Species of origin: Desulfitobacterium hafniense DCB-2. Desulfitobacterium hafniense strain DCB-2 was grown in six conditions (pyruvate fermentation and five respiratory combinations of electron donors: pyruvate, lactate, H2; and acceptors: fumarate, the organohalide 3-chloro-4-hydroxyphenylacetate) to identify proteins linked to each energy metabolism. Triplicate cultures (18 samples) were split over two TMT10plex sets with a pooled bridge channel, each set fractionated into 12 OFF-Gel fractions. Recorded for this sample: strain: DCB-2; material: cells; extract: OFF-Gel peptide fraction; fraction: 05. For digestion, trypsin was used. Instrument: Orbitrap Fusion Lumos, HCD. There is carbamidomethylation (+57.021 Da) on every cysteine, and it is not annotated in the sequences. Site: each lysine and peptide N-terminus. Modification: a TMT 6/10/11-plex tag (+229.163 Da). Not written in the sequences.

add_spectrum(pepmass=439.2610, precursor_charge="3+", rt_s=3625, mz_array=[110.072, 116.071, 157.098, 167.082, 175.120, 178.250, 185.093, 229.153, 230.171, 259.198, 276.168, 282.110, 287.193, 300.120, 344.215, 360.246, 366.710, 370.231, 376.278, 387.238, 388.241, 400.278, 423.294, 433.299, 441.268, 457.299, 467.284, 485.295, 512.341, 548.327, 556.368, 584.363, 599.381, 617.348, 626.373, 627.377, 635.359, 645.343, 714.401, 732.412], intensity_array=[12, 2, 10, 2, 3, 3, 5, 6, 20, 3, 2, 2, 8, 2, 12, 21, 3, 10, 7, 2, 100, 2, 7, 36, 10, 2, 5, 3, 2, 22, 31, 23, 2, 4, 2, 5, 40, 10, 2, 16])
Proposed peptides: {"GTPVPSDGK": 0.99}
Formula: C52[13C]8H100N12[15N]2O18 | Calculated mass: 1314.7549 Da | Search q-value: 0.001 | Taxon: Desulfitobacterium hafniense | Measured neutral mass: 1314.761 Da
Peaks accounted for: 157.10 is internal PS-CO, 167.08 is internal PS-H2O, 185.09 is internal PS, 230.17 is whole tag, 259.20 is a(1), 282.11 is internal PSD-H2O, 287.19 is b(1), 300.12 is internal PSD, 360.25 is a(2), 366.71 is y(5)²⁺, 370.23 is b(2)-H2O, 376.28 is y(1), 388.24 is b(2), 433.30 is y(2), 457.30 is a(3), 467.28 is b(3)-H2O, 485.30 is b(3), 548.33 is y(3), 556.37 is a(4), 584.36 is b(4), 617.35 is y(4)-H2O, 635.36 is y(4), 714.40 is y(5)-H2O, 732.41 is y(5)